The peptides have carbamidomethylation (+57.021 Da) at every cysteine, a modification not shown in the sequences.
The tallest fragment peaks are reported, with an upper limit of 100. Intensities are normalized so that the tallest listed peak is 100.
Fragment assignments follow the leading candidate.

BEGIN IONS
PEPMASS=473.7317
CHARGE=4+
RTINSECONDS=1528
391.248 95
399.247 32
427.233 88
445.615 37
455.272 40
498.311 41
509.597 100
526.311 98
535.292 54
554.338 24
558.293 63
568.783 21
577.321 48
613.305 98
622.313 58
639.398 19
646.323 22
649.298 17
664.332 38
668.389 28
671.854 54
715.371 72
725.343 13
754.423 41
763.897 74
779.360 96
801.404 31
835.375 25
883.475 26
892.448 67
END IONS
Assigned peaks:
y4+	577.321
y6+ +SH	801.404
y9++ +ADK	558.293
y10++ +Q	622.313
y11++ +V	671.854
y12++ +S	715.371
y13++ +P	763.897
y13+++	509.597
y10-H2O++	613.305
b12-H2O++	649.298
ID: YSDPSVQADKSHWPFK [fairly confident]
Calculated mass: 1890.8901 Da
Precursor mass error: +4.0 ppm
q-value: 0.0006
Neutral mass: 1890.898 Da
Order not shown by the fragments: Y1-D3, A8-K10, S11-H12, W13-K16

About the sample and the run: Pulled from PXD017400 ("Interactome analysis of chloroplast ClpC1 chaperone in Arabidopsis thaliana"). The sample derives from Arabidopsis thaliana. Conditions of this sample: material: rosette leaf, StrepTactin affinity eluate. Enzyme: trypsin. These spectra were measured on Q Exactive.